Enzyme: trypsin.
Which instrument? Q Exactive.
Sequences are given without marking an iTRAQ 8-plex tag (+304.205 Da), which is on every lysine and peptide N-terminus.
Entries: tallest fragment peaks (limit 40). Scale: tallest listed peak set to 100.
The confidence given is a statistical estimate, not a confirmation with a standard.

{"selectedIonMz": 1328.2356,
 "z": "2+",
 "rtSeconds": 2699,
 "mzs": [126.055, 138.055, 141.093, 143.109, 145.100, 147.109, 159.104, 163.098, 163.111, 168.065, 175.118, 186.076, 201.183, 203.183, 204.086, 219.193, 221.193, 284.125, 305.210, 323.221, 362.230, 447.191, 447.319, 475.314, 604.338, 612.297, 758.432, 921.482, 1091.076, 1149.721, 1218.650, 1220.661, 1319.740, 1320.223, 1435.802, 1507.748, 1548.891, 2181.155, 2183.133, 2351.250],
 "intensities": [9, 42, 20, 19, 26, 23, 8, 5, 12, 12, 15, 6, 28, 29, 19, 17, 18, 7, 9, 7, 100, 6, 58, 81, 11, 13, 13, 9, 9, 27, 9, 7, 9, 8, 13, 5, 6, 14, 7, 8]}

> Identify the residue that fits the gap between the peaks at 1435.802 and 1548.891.
The distance between the peaks is 113.089, which fits the residue mass of leucine or isoleucine (L/I), 113.084.

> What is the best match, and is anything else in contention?
GLPGEYWLGNDKISQLTR [confident, 99%]

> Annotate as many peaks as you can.
y1 (175.118), y5 (604.338), y7 (1149.721), y10 (1435.802), y11 (1548.891), y16 (2181.155), y16++ (1091.076), b1 (362.230), b2 (475.314), b5 (758.432), b6 (921.482), b8 (1220.661), a2 (447.319), precursor-NH3++ (1319.740), internal PGE (284.125), intact tag (305.210)